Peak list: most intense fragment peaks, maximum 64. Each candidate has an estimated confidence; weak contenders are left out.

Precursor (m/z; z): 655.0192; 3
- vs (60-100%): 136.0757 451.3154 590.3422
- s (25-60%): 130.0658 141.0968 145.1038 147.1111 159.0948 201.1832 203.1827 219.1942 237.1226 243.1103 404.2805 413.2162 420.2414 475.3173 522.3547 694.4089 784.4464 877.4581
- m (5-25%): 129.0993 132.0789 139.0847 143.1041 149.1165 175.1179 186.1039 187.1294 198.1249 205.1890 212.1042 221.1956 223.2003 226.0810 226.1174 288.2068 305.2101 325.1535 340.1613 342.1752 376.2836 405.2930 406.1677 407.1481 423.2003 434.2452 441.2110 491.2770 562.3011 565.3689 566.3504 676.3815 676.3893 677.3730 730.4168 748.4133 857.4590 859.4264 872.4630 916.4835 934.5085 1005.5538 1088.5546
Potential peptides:
  [+304.2054]-VADWTGATYQDK[+304.2054] (high)
Modified residues: an iTRAQ 8-plex tag on the N-terminus and an iTRAQ 8-plex tag on K12
Formula: C74[13C]14H135N21[15N]2O27
Calculated mass: 1962.0308 Da
Error: +2.5 ppm
Cleavages seen: 9 of 11
From protein: Eukaryotic translation initiation factor 3 subunit D (EIF3D, O15371)
Organism: Homo sapiens
Measured neutral mass: 1962.036 Da
Interpreted peaks: 451.3154 (y1), 566.3504 (y2), 694.4089 (y3), 857.4590 (y4), 404.2805 (b1), 475.3173 (b2), 590.3422 (b3), 877.4581 (b5), 934.5085 (b6), 676.3893 (y3-H2O), 677.3730 (y3-NH3), 916.4835 (b6-H2O), 1088.5546 (b8-H2O), 376.2836 (a1), 136.0757 (imm(Y)), 305.2101 (intact tag)

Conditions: Taxonomy: Homo sapiens. Experimental condition: strain: Calu-3; material: cells. Enzyme: trypsin. For these measurements the instrument was TripleTOF 5600.